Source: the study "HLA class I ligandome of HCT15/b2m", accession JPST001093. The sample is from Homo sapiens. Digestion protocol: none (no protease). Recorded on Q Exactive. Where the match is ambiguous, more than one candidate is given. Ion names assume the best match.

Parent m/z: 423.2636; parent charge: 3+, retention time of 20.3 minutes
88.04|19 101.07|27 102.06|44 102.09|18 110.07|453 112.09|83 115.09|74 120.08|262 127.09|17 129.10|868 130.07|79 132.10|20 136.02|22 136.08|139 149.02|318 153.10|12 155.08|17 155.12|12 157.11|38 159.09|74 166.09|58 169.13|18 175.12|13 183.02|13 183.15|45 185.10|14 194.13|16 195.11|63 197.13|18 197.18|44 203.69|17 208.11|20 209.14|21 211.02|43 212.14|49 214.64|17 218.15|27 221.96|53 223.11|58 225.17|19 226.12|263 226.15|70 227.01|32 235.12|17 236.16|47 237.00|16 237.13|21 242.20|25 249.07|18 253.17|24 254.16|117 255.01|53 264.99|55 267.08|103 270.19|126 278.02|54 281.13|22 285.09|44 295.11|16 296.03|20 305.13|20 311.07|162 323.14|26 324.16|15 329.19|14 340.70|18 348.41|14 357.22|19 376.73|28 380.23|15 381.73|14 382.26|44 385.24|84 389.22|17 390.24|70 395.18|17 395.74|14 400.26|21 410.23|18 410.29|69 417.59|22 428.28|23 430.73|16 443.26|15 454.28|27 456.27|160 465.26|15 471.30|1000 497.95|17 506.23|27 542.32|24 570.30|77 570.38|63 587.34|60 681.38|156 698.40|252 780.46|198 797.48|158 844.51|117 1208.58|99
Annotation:
| m/z | ion |
|---|---|
| 218.15 | y2 |
| 471.30 | y4 |
| 236.16 | y4++ |
| 570.38 | y5 |
| 270.19 | b2 |
| 456.27 | b3 |
| 570.30 | b4 |
| 698.40 | b5 |
| 797.48 | b6 |
| 357.22 | y3-NH3 |
| 454.28 | y4-NH3 |
| 253.17 | b2-NH3 |
| 127.09 | b2-NH3++ |
| 681.38 | b5-NH3 |
| 340.70 | b5-H2O++ |
| 780.46 | b6-NH3 |
| 390.24 | b6-H2O++ |
| 242.20 | a2 |
| 428.28 | a3 |
| 542.32 | a4 |
| 417.59 | prec-NH3+++ |
| 382.26 | int. PRK |
| 112.09 | R-NH3 immonium |
| 159.09 | W immonium |
Rank 1: RLWNKVPRKA
Match confidence: 0.99
Modifications: none; Formula: C58H98N20O12; Precursor mass error: +1.3 ppm; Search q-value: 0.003; Source protein: Pre-mRNA-splicing factor ATP-dependent RNA helicase DHX16 (DHX16, O60231); Position in protein: 65-74; Taxon: Homo sapiens; Residues whose order the peaks leave open: R1-L2, P7-R8, K9-A10